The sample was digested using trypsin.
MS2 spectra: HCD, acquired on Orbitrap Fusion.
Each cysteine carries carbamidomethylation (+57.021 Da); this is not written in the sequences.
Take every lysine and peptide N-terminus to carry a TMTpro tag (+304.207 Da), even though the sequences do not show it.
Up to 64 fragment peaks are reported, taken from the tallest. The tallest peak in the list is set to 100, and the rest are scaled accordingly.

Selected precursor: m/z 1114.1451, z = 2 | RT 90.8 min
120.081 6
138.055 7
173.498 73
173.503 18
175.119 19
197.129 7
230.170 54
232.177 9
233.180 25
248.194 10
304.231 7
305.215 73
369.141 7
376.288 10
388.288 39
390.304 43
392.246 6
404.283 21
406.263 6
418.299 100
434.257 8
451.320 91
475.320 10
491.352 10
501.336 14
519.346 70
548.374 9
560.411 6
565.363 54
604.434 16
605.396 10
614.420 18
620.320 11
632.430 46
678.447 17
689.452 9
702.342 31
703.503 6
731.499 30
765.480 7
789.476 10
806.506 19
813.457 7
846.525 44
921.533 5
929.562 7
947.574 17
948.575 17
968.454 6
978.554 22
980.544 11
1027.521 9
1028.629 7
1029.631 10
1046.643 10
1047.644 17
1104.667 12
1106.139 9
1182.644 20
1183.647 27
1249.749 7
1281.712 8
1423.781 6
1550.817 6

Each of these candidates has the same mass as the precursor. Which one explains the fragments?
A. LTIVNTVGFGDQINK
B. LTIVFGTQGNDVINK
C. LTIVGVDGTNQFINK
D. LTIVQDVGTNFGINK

Best fit: A
Match counts for b and y ions: 13 for A, 7 for B, 7 for C and 7 for D.

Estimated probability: 0.99
Annotated peaks:
mz,ion
451.320,y1
565.363,y2
678.447,y3
806.506,y4
921.533,y5
978.554,y6
1182.644,y8
1281.712,y9
418.299,b1
519.346,b2
632.430,b3
731.499,b4
1249.749,b9
789.476,y4-NH3
501.336,b2-H2O
614.420,b3-H2O
929.562,b6-NH3
1028.629,b7-NH3
390.304,a1
491.352,a2
604.434,a3
703.503,a4
120.081,imm(F)
305.215,tag ion
1183.647,y8 13C